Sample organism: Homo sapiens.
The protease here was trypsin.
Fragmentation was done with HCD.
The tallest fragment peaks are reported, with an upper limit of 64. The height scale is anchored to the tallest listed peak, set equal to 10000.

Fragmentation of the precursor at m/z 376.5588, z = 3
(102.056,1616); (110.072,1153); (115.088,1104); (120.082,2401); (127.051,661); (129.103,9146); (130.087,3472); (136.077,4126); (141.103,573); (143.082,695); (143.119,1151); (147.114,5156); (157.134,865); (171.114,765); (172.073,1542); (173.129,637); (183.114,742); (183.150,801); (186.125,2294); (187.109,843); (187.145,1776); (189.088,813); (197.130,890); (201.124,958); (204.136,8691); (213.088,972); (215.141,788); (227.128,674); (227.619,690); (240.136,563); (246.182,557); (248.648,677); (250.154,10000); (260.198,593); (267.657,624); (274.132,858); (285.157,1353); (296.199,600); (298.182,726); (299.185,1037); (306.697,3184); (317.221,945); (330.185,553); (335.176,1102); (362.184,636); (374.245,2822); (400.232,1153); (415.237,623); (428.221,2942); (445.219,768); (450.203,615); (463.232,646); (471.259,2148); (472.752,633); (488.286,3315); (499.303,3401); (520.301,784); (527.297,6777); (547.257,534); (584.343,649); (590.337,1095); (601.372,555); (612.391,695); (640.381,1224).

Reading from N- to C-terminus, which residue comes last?
K (lysine).

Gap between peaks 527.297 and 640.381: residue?
Gap 113.084: leucine or isoleucine (L/I), residue mass 113.084.

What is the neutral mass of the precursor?
1126.655 Da, obtained as 3 × (m/z − 1.00728).

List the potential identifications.
1. AAREVLNGLGK	99%

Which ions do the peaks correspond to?
y1-H2O (129.103), y2 (204.136), b5 (527.297), y1 (147.114), y1-NH3 (130.087), a5 (499.303), y5 (488.286), y4 (374.245), y2-H2O (186.125), y5-NH3 (471.259), Imm-E (102.056), int. LNG (285.157), b6 (640.381), a2 (115.088), b3 (299.185), y3 (317.221), y2-NH3 (187.109), y10-NH3(2+) (520.301), b2 (143.082), y6-NH3 (584.343), y6 (601.372)

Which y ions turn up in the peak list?
y1, y2, y3, y4, y5 and y6.